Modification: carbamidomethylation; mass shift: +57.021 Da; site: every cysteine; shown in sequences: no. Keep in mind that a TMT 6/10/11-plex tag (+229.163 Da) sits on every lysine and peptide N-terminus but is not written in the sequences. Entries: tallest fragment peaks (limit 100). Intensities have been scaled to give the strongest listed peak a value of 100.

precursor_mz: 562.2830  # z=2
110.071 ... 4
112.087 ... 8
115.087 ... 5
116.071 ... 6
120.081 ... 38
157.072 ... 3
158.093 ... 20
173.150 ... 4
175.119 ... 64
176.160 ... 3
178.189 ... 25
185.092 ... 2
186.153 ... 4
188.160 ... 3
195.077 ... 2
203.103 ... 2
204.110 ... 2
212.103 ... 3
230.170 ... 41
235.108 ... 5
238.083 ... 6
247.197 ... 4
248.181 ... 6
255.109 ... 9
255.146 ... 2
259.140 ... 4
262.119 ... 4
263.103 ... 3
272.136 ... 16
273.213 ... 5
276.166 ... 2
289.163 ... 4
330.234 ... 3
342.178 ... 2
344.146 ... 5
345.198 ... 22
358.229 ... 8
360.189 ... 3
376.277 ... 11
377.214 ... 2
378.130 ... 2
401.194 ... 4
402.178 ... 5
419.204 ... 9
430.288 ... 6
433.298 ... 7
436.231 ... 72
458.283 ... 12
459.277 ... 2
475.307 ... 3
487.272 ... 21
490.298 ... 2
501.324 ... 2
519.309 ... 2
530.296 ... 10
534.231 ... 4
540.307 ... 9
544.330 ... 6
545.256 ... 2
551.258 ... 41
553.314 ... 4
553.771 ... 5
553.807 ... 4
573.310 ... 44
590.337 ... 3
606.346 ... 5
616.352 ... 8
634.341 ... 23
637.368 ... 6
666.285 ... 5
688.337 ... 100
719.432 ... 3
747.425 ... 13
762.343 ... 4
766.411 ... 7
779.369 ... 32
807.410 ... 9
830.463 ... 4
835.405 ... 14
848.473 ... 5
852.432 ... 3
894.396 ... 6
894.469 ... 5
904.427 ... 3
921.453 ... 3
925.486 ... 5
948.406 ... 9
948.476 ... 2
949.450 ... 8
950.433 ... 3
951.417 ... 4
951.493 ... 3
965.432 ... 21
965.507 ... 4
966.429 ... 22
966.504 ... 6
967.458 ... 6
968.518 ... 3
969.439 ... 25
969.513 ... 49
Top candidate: DLDDFNR 0.99
Modifications: only the fixed ones
Chemical formula: C45[13C]4H75N12[15N]O17
Precursor mass error: +0.5 ppm
From protein: Polyunsaturated fatty acid lipoxygenase ALOX15 (ALOX15, P16050)
Location: 199-205
Species: Homo sapiens
Residues the ladder does not order: none
Ions assigned:
  112.087 imm. R-NH3
  120.081 imm. F
  158.093 y1-NH3+
  175.119 y1+
  230.170 whole tag
  235.108 internal-DF-CO
  262.119 internal-FN
  263.103 internal-DF
  272.136 y2-NH3+
  289.163 y2+
  344.146 internal-LDD
  345.198 b1+
  378.130 internal-DDF
  419.204 y3-NH3+
  430.288 a2+
  436.231 y3+
  458.283 b2+
  534.231 y4-NH3+
  551.258 y4+
  553.771 precursor-NH3++
  573.310 b3+
  666.285 y5+
  688.337 b4+
  762.343 y6-NH3+
  779.369 y6+
  807.410 a5+
  835.405 b5+
  921.453 a6+
  949.450 b6+

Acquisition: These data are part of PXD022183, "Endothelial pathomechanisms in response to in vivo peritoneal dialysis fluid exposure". Derived from Homo sapiens. The digest was prepared with trypsin. Instrument: Q Exactive; fragmentation: HCD.